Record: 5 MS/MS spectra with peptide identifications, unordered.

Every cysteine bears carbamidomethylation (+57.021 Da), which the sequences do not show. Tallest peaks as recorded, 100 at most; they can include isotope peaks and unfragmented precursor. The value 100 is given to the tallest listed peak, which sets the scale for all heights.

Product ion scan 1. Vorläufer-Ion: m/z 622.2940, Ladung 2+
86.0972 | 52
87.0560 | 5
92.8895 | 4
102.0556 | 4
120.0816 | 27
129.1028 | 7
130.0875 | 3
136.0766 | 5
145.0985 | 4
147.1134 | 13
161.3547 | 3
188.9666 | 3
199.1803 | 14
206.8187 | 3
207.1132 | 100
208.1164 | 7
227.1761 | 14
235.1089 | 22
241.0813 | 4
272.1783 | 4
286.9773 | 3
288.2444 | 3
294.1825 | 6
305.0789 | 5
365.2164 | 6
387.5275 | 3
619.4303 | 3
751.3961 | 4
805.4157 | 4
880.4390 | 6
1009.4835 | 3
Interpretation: SFEEGSLEAFK [0.99]
Precursor mass error: -2.7 ppm; Share of listed intensity explained: 75%; Bonds covered: 6 of 10
What each peak is: a2 (207.1132) | Imm-L/I (86.0972) | Imm-F (120.0816) | b2 (235.1089) | y1 (147.1134) | y1-H2O (129.1028) | a2 isotope (208.1164) | y8 (880.4390) | y2 (294.1825) | y3 (365.2164) | y7 (751.3961) | Imm-E (102.0556) | y9 (1009.4835) | y1-NH3 (130.0875)

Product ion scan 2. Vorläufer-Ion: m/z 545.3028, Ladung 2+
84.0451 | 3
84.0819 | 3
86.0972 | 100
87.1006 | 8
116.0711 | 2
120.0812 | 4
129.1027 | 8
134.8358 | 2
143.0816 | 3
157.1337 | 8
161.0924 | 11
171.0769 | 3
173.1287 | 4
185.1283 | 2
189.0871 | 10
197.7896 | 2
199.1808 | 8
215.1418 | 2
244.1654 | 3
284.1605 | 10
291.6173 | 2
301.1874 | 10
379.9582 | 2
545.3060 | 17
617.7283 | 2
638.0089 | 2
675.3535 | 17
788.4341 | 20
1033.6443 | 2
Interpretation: TSIICTIGPK [0.99]
Precursor mass error: +1.0 ppm; Share of listed intensity explained: 81%; Bonds covered: 5 of 9
What each peak is: Imm-L/I (86.0972) | y7 (788.4341) | y6 (675.3535) | precursor++ (545.3060) | a2 (161.0924) | y3 (301.1874) | b2 (189.0871) | b3-H2O (284.1605) | y1-H2O (129.1027) | Imm-L/I isotope (87.1006) | Imm-K-NH3 (84.0819) | y2 (244.1654) | b2-H2O (171.0769)

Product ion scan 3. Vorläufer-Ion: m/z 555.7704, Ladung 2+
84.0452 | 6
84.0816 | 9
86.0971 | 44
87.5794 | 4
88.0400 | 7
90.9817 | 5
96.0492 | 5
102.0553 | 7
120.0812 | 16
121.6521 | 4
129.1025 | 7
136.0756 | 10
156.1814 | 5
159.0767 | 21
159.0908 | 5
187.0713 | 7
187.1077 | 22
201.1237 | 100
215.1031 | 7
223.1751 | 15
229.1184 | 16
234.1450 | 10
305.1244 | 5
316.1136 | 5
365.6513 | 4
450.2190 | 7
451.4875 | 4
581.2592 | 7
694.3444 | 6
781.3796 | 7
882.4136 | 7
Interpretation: DLTSLMTDSK [0.99]
Precursor mass error: -1.1 ppm; Share of listed intensity explained: 57%; Bonds covered: 6 of 9
What each peak is: a2 (201.1237) | Imm-L/I (86.0971) | b2 (229.1184) | y2 (234.1450) | Imm-K-NH3 (84.0816) | y4 (450.2190) | y5 (581.2592) | a1 (88.0400) | y1-H2O (129.1025) | y7 (781.3796) | y6 (694.3444)

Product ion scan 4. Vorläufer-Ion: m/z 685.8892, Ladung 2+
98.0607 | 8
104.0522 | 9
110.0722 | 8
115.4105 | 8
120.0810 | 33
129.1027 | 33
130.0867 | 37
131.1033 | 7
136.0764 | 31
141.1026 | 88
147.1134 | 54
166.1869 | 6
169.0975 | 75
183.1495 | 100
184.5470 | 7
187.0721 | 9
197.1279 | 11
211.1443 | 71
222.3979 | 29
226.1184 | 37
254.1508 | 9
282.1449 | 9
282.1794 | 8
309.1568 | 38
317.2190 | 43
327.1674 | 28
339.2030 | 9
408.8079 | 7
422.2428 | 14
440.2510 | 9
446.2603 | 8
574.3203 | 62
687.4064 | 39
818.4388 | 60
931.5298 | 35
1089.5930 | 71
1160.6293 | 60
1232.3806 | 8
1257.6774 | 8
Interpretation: LPAGTLMLGAEGIK [0.99]
Precursor mass error: -0.1 ppm; Share of listed intensity explained: 78%; Bonds covered: 10 of 13
What each peak is: a2 (183.1495) | internal-PA-CO (141.1026) | internal-PA (169.0975) | y11 (1089.5930) | b2 (211.1443) | y6 (574.3203) | y12 (1160.6293) | y8 (818.4388) | y1 (147.1134) | y3 (317.2190) | internal-PAG (226.1184) | y1-NH3 (130.0867) | y9 (931.5298) | y1-H2O (129.1027) | internal-PAGT (327.1674) | b5-H2O (422.2428) | b5 (440.2510) | internal-EG (187.0721) | b4 (339.2030) | Imm-M (104.0522) | y13 (1257.6774) | b3 (282.1794) | y4 (446.2603)

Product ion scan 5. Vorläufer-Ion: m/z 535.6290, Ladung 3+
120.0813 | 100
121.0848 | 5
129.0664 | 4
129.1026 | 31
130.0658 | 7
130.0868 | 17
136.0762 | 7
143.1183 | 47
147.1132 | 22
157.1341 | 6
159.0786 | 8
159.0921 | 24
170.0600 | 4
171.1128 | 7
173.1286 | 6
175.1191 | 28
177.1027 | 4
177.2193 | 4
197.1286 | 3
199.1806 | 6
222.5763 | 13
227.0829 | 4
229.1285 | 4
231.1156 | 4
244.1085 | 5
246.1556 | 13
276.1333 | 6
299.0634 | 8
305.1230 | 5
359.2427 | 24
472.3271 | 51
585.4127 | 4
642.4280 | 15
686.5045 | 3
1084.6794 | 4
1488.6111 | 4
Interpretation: AGFQVTGASGSGILIAR [0.99]
Precursor mass error: -1.9 ppm; Share of listed intensity explained: 63%; Bonds covered: 8 of 16
What each peak is: Imm-F (120.0813) | y4 (472.3271) | internal-GI-CO (143.1183) | y1 (175.1191) | y3 (359.2427) | y6 (642.4280) | y2 (246.1556) | internal-TG (159.0786) | internal-GI (171.1128) | b3 (276.1333) | Imm-F isotope (121.0848) | y5 (585.4127) | b2 (129.0664) | y2-NH3 (229.1285)

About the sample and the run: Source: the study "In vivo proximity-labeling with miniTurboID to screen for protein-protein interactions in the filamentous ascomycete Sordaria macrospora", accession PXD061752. The specimen is from Sordaria macrospora. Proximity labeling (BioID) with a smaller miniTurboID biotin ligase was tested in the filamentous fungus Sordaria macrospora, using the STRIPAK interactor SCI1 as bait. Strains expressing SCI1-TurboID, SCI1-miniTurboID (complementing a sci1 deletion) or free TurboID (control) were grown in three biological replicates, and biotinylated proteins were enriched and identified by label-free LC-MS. Protease used: trypsin. The instrument in this experiment was Q Exactive HF. Processing: isotope clusters collapsed and converted to charge 1; other peaks left as measured.